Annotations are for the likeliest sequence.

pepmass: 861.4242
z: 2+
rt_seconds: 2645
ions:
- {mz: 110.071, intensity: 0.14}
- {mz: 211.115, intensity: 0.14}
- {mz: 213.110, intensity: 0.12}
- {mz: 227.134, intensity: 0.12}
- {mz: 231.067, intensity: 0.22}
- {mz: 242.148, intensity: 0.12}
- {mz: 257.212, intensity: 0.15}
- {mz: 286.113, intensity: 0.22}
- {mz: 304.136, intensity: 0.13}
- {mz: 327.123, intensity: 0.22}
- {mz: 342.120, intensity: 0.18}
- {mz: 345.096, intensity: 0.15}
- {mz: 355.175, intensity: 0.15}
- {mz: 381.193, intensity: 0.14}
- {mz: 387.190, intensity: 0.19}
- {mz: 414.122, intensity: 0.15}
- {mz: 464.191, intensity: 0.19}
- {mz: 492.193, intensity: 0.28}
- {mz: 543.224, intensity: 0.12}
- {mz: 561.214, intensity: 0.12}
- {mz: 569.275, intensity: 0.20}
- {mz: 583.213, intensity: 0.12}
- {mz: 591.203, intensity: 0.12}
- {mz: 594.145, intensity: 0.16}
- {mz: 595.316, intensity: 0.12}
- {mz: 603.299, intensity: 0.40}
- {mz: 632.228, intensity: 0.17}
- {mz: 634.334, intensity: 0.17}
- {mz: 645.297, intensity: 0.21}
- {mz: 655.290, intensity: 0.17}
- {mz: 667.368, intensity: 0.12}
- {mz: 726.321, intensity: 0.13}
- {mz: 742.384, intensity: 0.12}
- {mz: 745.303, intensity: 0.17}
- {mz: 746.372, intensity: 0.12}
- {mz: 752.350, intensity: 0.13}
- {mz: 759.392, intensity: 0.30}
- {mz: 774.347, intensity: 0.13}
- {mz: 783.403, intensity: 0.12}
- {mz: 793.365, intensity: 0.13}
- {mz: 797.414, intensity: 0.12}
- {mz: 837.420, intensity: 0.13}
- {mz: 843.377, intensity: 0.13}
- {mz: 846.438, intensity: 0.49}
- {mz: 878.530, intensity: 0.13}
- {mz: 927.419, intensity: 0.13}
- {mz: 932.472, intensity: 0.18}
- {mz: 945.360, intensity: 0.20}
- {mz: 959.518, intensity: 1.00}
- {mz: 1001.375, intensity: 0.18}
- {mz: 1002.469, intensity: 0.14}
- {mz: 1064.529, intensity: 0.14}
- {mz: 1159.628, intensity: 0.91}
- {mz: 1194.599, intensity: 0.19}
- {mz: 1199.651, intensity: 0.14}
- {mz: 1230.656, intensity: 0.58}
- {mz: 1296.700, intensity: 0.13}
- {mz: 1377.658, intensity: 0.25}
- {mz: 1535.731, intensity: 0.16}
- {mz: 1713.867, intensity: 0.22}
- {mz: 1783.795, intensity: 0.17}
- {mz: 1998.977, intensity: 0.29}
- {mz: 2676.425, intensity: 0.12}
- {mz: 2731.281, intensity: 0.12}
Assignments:
603.30: y5
759.39: y7
959.52: y9
1159.63: y11
1230.66: y12
746.37: y14++
231.07: b2
345.10: b3
1377.66: b13
742.38: y7-NH3
632.23: b6-H2O
745.30: b7-H2O
1002.47: b10-H2O
387.19: int TGVE
Sequence: DDNFASIVTGVEEGRL
Estimated confidence: 99%
Also possible: none
Molecular formula: C73H116N20O28
Error: +4.1 ppm
Explained intensity: 37%
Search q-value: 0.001
Neutral mass: 1720.834 Da
Order taken from the database: S6-I7, V8-T9, G10-V11, G14-L16

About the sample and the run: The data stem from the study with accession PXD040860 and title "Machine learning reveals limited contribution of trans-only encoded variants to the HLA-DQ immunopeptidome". organism=Homo sapiens. Recorded for this sample: run type: fraction series; strain: IHW09052; material: HLA-homozygous B lymphoblastoid cells; medium: RPMI with 15% fetal bovine serum and sodium pyruvate; extract: HLA-DQ-bound peptides (SPVL3 antibody affinity eluate); fraction: RP-HPLC fraction 26. Sample preparation did not include digestion with a protease. The instrument in this experiment was TripleTOF 5600.